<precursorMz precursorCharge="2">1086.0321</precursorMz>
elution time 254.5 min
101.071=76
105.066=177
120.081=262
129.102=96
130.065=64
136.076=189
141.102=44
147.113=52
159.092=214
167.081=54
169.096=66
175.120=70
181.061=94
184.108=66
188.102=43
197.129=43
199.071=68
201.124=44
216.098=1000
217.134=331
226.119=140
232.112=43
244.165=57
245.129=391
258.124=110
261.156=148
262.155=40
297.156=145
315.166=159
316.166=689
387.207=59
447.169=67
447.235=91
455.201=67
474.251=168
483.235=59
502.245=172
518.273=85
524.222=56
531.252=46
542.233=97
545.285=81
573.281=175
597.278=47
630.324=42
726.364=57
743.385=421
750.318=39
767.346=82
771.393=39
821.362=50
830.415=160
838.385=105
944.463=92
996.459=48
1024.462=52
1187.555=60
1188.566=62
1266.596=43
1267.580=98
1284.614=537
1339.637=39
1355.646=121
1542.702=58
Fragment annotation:
y1 +K 147.113
y2 +N 261.156
y3 +W 447.235
y4 +A 518.273
y6 +PQ 743.385
y7 +S 830.415
y8 +N 944.463
y10 +GW 1187.555
y11 +P 1284.614
y12 +A 1355.646
b2 +SQ 216.098
b3 +V 315.166
b6 +PFA 630.324
y1-H2O 129.102
y6-NH3 726.364
y11-H2O 1266.596
y11-NH3 1267.580
b2-NH3 199.071
b3-H2O 297.156
a2 188.102
AP-CO internal 141.102
AP internal 169.096
VP internal 197.129
PF-CO internal 217.134
PQ internal 226.119
PF internal 245.129
AW internal 258.124
PFA internal 316.166
PGWN internal 455.201
PQAW internal 483.235
PFAW internal 502.245
PGWNS internal 542.233
PFAWA internal 573.281
PQAWN internal 597.278
imm(Q) 101.071
imm(F) 120.081
imm(W) 159.092
y10 iso1 1188.566
Call: SQVPFAWAPGWNSPQAWNK
Confidence: near certain
Chemical formula: C103H139N27O26
Calculated mass: 2170.0385 Da
Cleavages seen: 13 of 18
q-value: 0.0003

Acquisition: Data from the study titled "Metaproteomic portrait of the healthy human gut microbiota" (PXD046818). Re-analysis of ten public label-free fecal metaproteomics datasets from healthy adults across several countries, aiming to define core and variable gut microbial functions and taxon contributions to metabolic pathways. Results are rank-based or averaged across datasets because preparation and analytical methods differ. Experimental condition: organism: human gut metagenome; material: feces; clinical group: healthy. enzyme=trypsin. Mass spectrometer: orbitrap. Fragmentation method: HCD.